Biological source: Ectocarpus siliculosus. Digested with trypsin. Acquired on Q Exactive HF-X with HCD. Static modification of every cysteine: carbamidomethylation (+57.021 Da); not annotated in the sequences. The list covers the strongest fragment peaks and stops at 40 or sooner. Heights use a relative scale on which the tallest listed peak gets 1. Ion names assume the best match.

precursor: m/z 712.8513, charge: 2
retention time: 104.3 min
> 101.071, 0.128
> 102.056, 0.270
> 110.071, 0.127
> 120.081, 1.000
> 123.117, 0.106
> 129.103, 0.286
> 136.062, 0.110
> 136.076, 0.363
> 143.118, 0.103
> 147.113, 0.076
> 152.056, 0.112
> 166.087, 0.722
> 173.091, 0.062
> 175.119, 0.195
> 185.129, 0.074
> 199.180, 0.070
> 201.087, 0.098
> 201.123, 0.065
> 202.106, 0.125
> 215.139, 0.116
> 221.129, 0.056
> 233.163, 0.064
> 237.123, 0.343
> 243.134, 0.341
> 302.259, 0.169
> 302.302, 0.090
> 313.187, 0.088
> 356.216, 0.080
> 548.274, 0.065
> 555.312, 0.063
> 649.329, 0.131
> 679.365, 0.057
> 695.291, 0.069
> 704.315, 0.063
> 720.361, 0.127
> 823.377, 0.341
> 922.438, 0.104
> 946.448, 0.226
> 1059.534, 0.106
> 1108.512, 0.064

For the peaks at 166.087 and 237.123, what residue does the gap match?
A residue mass of 71.037, that of alanine (A), matches the observed gap of 71.036.

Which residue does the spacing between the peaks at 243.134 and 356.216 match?
The residue matching the gap of 113.082 is leucine or isoleucine (L/I), residue mass 113.084.

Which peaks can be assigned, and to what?
y1 +F = 166.087; y2 +A = 237.123; b2 +LE = 243.134; b3 +L = 356.216; b5 +AQ = 555.312; b8 +FDE = 946.448; b9 +L = 1059.534; a2 = 215.139; EA-CO internal = 173.091; LA internal = 185.129; EA internal = 201.087; LAQ internal = 313.187; immonium Q = 101.071; immonium E = 102.056; immonium F = 120.081

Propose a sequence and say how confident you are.
LELAQFDELEAF (confidence 99%)